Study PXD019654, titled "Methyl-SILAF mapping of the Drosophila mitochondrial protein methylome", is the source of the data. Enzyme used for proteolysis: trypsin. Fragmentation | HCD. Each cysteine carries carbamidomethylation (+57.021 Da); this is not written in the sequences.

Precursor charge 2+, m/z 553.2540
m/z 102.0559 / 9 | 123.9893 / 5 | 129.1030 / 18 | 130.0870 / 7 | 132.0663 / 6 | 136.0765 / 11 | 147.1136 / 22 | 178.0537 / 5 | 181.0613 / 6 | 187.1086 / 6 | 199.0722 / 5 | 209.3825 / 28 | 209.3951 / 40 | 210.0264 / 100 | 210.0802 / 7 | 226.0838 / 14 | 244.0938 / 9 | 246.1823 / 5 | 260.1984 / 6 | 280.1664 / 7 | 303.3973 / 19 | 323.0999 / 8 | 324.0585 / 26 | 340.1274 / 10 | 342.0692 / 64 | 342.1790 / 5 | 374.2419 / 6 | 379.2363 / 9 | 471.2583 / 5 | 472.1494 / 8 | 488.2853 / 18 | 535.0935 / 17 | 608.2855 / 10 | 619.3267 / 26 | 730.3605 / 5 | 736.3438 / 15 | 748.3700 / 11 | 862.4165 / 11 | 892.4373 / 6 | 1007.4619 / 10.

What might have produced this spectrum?
ENNEMNNIK
Probability: 0.99
Other possibilities: none

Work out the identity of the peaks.
* 102.06 = a1
* 129.10 = y1-H2O
* 130.09 = y1-NH3
* 147.11 = y1
* 226.08 = b2-H2O
* 244.09 = b2
* 260.20 = y2
* 340.13 = b3-H2O
* 342.18 = NNI internal
* 374.24 = y3
* 471.26 = y4-NH3
* 488.29 = y4
* 619.33 = y5
* 730.36 = y6-H2O
* 748.37 = y6
* 862.42 = y7

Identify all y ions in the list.
y1, y2, y3, y4, y5, y6 and y7.